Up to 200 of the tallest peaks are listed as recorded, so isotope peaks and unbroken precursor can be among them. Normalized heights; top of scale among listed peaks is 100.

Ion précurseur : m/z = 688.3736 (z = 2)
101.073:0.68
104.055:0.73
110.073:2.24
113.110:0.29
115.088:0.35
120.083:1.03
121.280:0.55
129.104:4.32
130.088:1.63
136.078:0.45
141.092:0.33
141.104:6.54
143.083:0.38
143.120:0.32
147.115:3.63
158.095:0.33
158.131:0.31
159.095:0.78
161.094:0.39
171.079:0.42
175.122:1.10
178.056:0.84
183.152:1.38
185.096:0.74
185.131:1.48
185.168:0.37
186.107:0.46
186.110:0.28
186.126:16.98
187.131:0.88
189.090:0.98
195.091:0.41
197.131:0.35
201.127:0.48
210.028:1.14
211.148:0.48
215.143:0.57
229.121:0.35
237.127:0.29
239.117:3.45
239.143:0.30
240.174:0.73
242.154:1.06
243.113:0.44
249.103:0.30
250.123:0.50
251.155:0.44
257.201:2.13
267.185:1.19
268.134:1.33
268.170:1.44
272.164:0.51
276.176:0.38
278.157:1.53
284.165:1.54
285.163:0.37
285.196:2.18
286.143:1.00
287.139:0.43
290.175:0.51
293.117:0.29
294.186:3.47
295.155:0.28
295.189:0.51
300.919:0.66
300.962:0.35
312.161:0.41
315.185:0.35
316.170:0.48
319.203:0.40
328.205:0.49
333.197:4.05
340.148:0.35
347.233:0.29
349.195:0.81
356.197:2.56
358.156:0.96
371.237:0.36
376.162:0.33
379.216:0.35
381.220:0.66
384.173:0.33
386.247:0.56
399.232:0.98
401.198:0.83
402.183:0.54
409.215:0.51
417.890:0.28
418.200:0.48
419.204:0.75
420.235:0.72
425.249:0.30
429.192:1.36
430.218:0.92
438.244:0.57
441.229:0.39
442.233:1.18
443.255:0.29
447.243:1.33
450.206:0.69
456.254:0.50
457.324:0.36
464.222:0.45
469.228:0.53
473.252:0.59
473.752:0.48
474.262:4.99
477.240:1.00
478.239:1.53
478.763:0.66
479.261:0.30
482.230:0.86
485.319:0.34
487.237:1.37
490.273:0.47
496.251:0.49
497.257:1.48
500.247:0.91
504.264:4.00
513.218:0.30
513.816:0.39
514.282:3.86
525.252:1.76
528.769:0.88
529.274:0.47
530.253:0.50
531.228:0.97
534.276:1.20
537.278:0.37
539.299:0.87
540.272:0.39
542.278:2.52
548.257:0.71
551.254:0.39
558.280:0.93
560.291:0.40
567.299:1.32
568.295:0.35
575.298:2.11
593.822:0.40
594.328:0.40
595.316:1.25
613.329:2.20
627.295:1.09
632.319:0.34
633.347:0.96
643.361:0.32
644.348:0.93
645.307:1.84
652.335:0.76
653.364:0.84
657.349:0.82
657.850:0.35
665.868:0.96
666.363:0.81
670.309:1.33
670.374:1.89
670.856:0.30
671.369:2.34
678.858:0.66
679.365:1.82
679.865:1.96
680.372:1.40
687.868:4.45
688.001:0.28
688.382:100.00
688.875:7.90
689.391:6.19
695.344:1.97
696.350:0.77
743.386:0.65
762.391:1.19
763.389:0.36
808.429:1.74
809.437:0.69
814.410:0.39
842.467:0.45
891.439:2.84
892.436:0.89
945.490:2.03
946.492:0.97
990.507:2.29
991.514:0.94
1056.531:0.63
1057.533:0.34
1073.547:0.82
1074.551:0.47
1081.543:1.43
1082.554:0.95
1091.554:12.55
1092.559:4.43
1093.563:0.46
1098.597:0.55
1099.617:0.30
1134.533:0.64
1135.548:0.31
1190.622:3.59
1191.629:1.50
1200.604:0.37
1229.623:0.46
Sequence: [Carbamidomethyl]-KVTVEEVNAAMK (medium, 75%); or K[Carbamidomethyl]VTVEEVNAAMK (very low, 15%)
Too few site-determining ions to place the modification firmly.
Ion assignments, taking the likeliest candidate: immonium M at 104.055; internal-AA-CO at 115.088; y1-H2O at 129.104; y1-NH3 at 130.088; internal-AA at 143.083; y1 at 147.115; a1 at 158.131; b1 at 186.126; b1 13C at 187.131; internal-VT at 201.127; internal-VE at 229.121; a2 at 257.201; b2-H2O at 267.185; b2-NH3 at 268.170; y2 at 278.157; b2 at 285.196; y3 at 349.195; internal-VNAA at 356.197; b3 at 386.247; y4 at 420.235; b8^2+ at 478.763; b8^2+ 13C at 479.261; b4 at 485.319; b9^2+ at 514.282; y5 at 534.276; y10-H2O^2+ at 537.278; y6 at 633.347; precursor-H2O^2+ at 679.365; precursor-NH3^2+ at 679.865; precursor-NH3^2+ 13C at 680.372; y7 at 762.391; y7 13C at 763.389; b7 at 842.467; y8 at 891.439; y8 13C at 892.436; y9 at 990.507; y9 13C at 991.514; y10-H2O at 1073.547; y10-H2O 13C at 1074.551; y10 at 1091.554; y10 13C at 1092.559; y10 13C2 at 1093.563; b10 at 1098.597; y11 at 1190.622; y11 13C at 1191.629

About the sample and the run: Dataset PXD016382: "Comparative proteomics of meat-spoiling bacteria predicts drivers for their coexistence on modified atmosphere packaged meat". Recorded for this sample: material: bacterial cells; medium: meat simulation medium; time: exponential growth phase. Protease used: trypsin. Tandem mass spectra were obtained on Q Exactive HF-X by means of HCD fragmentation.